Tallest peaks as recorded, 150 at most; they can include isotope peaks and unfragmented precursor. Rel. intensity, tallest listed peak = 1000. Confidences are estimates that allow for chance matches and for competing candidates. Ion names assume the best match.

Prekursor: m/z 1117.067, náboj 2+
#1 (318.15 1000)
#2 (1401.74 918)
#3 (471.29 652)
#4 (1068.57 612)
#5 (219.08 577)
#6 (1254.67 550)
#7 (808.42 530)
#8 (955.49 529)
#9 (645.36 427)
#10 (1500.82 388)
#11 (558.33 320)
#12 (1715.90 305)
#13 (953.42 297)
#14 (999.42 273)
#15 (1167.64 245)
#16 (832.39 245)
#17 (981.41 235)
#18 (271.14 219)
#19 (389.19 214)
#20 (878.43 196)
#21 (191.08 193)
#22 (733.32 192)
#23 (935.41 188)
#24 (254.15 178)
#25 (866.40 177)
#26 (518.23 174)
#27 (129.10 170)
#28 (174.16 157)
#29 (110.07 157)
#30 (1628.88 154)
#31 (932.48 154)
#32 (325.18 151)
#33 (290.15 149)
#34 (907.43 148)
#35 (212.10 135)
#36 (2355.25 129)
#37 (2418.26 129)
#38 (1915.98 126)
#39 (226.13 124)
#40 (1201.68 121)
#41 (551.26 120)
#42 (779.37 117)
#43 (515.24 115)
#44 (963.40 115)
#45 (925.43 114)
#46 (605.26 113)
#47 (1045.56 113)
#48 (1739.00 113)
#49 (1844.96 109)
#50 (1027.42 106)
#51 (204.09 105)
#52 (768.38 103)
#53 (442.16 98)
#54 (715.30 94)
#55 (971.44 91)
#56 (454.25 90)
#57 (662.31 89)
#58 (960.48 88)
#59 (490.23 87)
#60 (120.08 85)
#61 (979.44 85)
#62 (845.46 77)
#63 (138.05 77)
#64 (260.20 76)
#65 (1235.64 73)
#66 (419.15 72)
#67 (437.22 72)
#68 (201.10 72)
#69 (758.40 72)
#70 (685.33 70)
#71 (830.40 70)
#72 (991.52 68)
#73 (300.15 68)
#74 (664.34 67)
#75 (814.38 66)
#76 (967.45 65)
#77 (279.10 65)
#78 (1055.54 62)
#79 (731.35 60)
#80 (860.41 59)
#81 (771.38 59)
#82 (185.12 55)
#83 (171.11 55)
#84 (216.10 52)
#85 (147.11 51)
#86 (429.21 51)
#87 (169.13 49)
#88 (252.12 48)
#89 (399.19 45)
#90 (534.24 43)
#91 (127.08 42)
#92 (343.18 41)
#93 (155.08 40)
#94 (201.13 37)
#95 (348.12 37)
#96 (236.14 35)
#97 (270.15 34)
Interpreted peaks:
m/z 120.08: imm(F)
m/z 147.11: y1+
m/z 155.08: b2-CH4SO+
m/z 171.11: int(AV)
m/z 191.08: a2+
m/z 212.10: int(PN)
m/z 216.10: int(SQ)
m/z 219.08: b2+
m/z 260.20: y2+
m/z 290.15: a3+
m/z 300.15: int(VAE)
m/z 318.15: b3+
m/z 389.19: b4+
m/z 471.29: y4+
m/z 490.23: a5+
m/z 518.23: b5+
m/z 558.33: y5+
m/z 605.26: b6+
m/z 645.36: y6+
m/z 715.30: b7-H2O+
m/z 733.32: b7+
m/z 808.42: y7+
m/z 814.38: b8-H2O+
m/z 832.39: b8+
m/z 955.49: y8+
m/z 1068.57: y9+
m/z 1167.64: y10+
m/z 1254.67: y11+
m/z 1401.74: y12+
m/z 1500.82: y13+
m/z 1628.88: y14+
m/z 1715.90: y15+
m/z 1844.96: y16+
m/z 1915.98: y17+
Candidate: M[Oxidation]AVAESQVFSVLFYSSPNLK [99%]
Calculated monoisotopic mass: 2232.1137 Da
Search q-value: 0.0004
Observed mass: 2232.119 Da
Cleavage: one end was not made by the enzyme

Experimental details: The proteins had been digested by trypsin.